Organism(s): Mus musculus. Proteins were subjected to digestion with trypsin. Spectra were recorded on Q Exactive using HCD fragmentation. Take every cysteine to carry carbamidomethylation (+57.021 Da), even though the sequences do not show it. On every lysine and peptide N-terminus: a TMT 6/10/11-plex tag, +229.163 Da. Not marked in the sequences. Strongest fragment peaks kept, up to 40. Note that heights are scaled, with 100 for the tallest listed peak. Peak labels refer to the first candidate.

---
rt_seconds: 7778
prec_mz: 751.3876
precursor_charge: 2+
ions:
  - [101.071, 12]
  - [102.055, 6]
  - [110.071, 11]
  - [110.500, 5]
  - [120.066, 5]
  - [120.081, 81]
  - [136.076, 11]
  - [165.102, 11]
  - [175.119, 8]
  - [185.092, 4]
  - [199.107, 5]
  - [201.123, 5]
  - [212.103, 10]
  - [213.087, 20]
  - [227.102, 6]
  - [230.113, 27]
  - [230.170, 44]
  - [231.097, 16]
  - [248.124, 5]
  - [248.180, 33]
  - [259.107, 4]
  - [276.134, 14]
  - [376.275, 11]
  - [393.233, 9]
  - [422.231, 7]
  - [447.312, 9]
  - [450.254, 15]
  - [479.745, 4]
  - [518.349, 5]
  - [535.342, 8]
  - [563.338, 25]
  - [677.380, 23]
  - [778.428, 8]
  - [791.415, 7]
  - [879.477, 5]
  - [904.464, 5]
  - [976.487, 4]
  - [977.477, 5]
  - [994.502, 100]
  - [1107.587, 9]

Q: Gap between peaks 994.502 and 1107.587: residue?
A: The spacing comes out at 113.085. That corresponds to leucine or isoleucine (L/I), residue mass 113.084.

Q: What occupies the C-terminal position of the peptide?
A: Threonine (T)

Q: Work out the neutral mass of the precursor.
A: 1500.761 Da, the result of (m/z minus 1.00728) times 2.

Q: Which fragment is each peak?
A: y1 +T at 120.066, y2 +Q at 248.124, b1 +Y at 393.233, b2 +G at 450.254, b3 +I at 563.338, b4 +N at 677.380, b5 +T at 778.428, b6 +T at 879.477, b7 +D at 994.502, b8 +I at 1107.587, y1-H2O at 102.055, y2-H2O at 230.113, y2-NH3 at 231.097, b7-H2O at 976.487, b7-NH3 at 977.477, a3 at 535.342, internal-FQ at 276.134, imm(Q) at 101.071, imm(F) at 120.081, imm(Y) at 136.076, intact tag at 230.170

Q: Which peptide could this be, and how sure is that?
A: YGINTTDIFQT (0.99)